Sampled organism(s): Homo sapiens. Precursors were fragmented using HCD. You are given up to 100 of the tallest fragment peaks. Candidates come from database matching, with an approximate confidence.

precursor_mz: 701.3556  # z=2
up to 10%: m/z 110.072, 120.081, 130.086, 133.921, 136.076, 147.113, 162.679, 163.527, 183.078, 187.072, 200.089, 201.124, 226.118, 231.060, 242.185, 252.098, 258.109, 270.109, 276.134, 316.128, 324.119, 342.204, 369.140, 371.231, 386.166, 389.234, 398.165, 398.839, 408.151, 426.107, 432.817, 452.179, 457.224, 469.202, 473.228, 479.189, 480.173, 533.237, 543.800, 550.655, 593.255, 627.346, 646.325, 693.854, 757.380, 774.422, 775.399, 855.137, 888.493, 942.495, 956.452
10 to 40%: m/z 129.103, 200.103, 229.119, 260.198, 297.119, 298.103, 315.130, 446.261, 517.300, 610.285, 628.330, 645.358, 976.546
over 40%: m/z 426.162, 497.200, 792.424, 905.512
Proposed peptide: [Gln->pyro-Glu]-QDAQALFQAGELK - 99%
Formula: C62H96N16O21 | Calculated mass: 1400.6936 Da | Precursor error: +2.2 ppm | Explained intensity: 87% | Cleavages seen: 10 of 12 | Source protein: Annexin A5 (ANXA5, P08758) | Protein positions: 174-186 | Taxon: Homo sapiens | Observed mass: 1400.697 Da | Order not shown by the fragments: Q1-A3
Peak identities: 497.200 = b5, 426.162 = b4, 792.424 = y7, 905.512 = y8, 976.546 = y9, 517.300 = y5, 315.130 = int. DAQ, 298.103 = b3, 645.358 = y6, 200.103 = int. AQ, 446.261 = y4, 260.198 = y2, 628.330 = y6-NH3, 610.285 = b6, 129.103 = y1-H2O, 480.173 = b5-NH3, 408.151 = b4-H2O, 147.113 = y1, 270.109 = a3, 627.346 = y6-H2O, 398.165 = a4, 543.800 = y10-H2O²⁺, 120.081 = Imm-F, 276.134 = int. FQ, 956.452 = b9, 479.189 = b5-H2O, 130.086 = y1-NH3, 258.109 = int. AGE, 389.234 = y3, 371.231 = y3-H2O, 774.422 = y7-H2O, 469.202 = a5, 593.255 = b6-NH3, 888.493 = y8-NH3, 775.399 = y7-NH3, 386.166 = int. DAQA, 187.072 = int. DA, 242.185 = y2-H2O